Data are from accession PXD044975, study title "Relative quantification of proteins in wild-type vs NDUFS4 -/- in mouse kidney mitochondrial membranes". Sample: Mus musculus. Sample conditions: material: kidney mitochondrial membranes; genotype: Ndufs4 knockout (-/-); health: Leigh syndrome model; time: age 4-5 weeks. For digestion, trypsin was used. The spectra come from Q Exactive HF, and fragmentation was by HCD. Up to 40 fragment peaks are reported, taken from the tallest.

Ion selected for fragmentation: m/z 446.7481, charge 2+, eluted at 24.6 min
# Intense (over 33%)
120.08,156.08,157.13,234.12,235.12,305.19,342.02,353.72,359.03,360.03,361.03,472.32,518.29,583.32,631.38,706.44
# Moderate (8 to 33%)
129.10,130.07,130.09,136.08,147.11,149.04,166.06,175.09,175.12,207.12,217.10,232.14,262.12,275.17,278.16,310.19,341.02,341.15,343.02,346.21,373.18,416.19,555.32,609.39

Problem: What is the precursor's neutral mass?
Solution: 891.482 Da; that is (m/z − 1.00728) times 2.

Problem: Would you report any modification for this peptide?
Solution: No modifications to list.

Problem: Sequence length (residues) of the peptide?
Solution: Residue count: 9.

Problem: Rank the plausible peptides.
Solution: NFLATAGAK
Confidence: firm, 99%

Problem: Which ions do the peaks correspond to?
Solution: immonium F = 120.08; y1-H2O = 129.10; y1-NH3 = 130.09; y1 = 147.11; a2 = 234.12; b2 = 262.12; y3 = 275.17; y4 = 346.21; y6 = 518.29; y7 = 631.38

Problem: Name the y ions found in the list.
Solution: y1, y3, y4, y6 and y7.

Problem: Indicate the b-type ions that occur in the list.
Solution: b2.

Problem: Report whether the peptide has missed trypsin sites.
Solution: Missed cleavages: none.